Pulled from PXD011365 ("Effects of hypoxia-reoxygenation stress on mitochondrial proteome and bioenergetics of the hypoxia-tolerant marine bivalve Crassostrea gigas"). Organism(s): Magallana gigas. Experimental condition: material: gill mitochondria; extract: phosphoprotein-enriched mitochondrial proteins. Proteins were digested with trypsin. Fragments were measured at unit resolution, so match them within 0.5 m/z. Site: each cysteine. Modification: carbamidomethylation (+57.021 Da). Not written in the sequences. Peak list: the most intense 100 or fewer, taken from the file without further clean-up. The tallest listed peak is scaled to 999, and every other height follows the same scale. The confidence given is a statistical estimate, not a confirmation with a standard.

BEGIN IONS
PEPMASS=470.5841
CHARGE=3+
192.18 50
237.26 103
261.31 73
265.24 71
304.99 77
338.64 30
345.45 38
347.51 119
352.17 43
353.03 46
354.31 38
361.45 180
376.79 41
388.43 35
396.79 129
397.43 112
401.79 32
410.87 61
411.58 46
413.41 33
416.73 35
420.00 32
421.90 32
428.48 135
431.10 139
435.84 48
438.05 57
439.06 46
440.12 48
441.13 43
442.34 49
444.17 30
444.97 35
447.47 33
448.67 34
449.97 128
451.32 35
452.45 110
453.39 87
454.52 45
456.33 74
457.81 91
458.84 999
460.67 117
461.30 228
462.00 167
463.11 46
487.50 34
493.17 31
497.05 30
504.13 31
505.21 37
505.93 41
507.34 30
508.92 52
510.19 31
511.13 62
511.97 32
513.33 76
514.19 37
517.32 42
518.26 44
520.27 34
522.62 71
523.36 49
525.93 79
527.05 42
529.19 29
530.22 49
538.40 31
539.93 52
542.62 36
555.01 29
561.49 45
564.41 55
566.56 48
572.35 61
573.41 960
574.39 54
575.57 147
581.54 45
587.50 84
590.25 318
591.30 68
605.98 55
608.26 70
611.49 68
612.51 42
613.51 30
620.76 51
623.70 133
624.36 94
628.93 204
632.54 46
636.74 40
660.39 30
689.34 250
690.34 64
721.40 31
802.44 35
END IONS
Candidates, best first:
- HVKQDIVEAENK (confident)
Molecular formula: C60H100N18O21
Error: -0.4 ppm
Explained intensity: 41%
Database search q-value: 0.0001
Peaks accounted for: 237.26 is b2, 361.45 is b6^2, 458.84 is y8^2, 461.30 is y4, 573.41 is y5-17, 574.39 is y5-17 iso1, 575.57 is b10^2, 587.50 is y10^2, 590.25 is y5, 608.26 is b5, 689.34 is y6, 690.34 is y6 iso1, 721.40 is b6